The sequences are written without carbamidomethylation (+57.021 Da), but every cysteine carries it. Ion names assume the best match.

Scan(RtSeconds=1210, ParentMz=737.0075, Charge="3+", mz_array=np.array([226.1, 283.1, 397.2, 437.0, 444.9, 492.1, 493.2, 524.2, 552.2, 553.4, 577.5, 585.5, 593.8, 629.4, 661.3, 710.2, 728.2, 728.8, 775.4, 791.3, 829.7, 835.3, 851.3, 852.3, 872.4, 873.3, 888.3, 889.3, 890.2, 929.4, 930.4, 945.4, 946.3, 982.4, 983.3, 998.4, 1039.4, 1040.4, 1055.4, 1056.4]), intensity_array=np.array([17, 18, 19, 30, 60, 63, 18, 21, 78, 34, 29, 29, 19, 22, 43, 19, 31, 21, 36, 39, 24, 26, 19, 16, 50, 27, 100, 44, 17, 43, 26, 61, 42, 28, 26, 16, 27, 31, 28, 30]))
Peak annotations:
y4	492.1
y7 +P(+15.99)GE	791.3
y8 +P	888.3
y8++	444.9
y9 +G	945.4
y11++ +PQ	585.5
y16++	829.7
y20++	998.4
b6	552.2
b9 +P(+15.99)GE	851.3
b10 +M	982.4
b11 +G	1039.4
b14++ +PQG	661.3
b15++ +P	710.2
y10-H2O	1055.4
y10-NH3	1056.4
a3	283.1
a6	524.2
y4 isotope	493.2
b6 isotope	553.4
y8 isotope	889.3
y9 isotope	946.3
Proposed peptide: RGPP(+15.99)GAP(+15.99)GEMGPQGPP(+15.99)GEP(+15.99)GFR [speculative]

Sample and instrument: Species sampled: Homo sapiens. Proteins were cut into peptides with trypsin. The spectra come from Orbitrap Fusion Lumos, and fragmentation was by HCD. Fragment m/z values are accurate only to about 0.5.